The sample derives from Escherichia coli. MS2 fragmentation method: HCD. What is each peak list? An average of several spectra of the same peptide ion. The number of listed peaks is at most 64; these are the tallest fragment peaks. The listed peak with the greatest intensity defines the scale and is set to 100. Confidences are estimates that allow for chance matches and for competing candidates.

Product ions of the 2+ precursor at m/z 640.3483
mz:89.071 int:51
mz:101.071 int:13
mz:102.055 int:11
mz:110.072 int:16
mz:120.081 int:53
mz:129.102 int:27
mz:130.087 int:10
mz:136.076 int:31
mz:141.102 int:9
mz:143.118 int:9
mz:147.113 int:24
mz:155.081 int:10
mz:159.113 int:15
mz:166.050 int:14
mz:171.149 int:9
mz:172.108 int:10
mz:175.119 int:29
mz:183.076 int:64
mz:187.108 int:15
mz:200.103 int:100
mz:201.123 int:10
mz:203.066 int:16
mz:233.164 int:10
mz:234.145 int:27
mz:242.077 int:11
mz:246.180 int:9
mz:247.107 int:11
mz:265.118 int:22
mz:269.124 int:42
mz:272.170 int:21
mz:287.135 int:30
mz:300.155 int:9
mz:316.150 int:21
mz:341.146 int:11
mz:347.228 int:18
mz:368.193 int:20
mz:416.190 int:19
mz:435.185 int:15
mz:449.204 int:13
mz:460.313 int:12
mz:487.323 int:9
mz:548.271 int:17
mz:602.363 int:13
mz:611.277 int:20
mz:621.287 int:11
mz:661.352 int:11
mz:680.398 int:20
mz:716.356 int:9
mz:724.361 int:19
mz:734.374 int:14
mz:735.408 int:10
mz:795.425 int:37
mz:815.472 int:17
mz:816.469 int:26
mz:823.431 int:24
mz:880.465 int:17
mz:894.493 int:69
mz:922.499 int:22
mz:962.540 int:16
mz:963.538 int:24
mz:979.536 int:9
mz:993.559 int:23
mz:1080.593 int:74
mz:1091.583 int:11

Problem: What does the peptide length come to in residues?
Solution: The peptide has 11 residues.

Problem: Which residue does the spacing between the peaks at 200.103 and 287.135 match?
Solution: The observed gap, 87.032, agrees with the residue mass of serine (S), 87.032.

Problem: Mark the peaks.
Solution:
147.113: y1
234.145: y2
347.228: y3
460.313: y4
680.398: y5
795.425: y6
894.493: y7
993.559: y8
1080.593: y9
200.103: b2
287.135: b3
129.102: y1-H2O
130.087: y1-NH3
183.076: b2-NH3
269.124: b3-H2O
368.193: b4-H2O
172.108: a2
159.113: int. SV-CO
187.108: int. SV
201.123: int. IS
435.185: int. VDY(cam)
449.204: int. DY(cam)L
548.271: int. VDY(cam)L
101.071: immonium Q
136.076: immonium Y

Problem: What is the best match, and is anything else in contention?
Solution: {"AQSVVDY(cam)LISK": "very high, 99%"}

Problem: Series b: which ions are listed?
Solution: b2 and b3.

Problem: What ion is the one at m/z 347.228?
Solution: Ion y3 is the peak at m/z 347.228: the last 3 residues (ISK), charge 1+.

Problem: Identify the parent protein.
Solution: Outer membrane protein A (ompA, P0A910), residues 278 to 288.